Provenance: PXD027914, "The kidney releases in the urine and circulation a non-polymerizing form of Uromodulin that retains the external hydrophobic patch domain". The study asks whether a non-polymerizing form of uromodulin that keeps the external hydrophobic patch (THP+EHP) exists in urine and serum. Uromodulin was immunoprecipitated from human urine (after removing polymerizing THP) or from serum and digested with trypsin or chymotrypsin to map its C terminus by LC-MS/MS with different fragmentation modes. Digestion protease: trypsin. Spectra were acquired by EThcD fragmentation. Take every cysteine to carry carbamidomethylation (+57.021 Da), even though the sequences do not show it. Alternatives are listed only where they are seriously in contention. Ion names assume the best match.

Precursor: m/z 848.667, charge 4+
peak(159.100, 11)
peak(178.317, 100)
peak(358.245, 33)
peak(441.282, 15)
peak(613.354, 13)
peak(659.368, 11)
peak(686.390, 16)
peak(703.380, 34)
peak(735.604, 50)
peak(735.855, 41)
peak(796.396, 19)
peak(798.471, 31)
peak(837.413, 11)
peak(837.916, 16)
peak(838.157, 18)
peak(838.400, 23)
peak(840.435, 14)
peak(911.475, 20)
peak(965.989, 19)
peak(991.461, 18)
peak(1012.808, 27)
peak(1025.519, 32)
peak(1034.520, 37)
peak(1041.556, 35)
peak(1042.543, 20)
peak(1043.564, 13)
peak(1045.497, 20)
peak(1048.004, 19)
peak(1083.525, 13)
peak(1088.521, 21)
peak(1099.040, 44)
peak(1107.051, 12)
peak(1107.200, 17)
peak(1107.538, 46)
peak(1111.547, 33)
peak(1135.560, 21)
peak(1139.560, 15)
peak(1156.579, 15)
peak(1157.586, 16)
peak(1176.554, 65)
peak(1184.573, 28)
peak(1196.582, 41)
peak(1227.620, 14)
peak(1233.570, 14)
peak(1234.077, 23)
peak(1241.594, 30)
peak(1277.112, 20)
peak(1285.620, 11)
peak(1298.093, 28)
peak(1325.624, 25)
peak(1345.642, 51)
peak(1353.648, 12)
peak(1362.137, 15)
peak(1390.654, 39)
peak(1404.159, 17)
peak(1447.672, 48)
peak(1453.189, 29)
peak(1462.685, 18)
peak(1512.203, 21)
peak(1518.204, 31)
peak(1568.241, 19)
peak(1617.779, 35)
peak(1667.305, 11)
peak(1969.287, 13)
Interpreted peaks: y6+ (686.39), y19++ (1107.05), y20++ +G (1135.56), z1+ +R (159.10), z5+ (613.35), z7+ +KG (798.47), z9+ +NE (1041.56), z10+ +D (1156.58), z11+ +A (1227.62), z17++ (965.99), z18++ +H (1034.52), z19++ +E (1099.04), z21++ +NG (1184.57), z22++ +N (1241.59), z23++ +A (1277.11), z24++ +H (1345.64), z27++ +MVD (1518.20), z28+++ +V (1045.50), c3+ +IQV (358.25), c6+ +MVD (703.38), c7+ +H (840.44), c8+ +A (911.48), c9+ +N (1025.52), c10+ +N (1139.56), c11+ +G (1196.58), c12+ +E (1325.62), c13+ +H (1462.69), c17++ (991.46), c18++ +I (1048.00), c19++ +A (1083.53), c21++ +AD (1176.55), c22++ +N (1233.57), c23++ +E (1298.09), c24++ +K (1362.14), c25++ +G (1390.65), c26++ +N (1447.67), c28++ +QI (1568.24), c29++ +V (1617.78), z10+H+ (1157.59), c22++ isotope (1234.08)
Best hit: IQVMVDHANNGEHYDQLIAADNEKGNQIVR, high, 99%
Modified residues: none
Formula: C143H227N45O49S
Intensity explained: 63%
Bond coverage: 22 of 29
Order not fixed by the main ion series: I1-Q2, M4-D6, Y14-L17, Q27-I28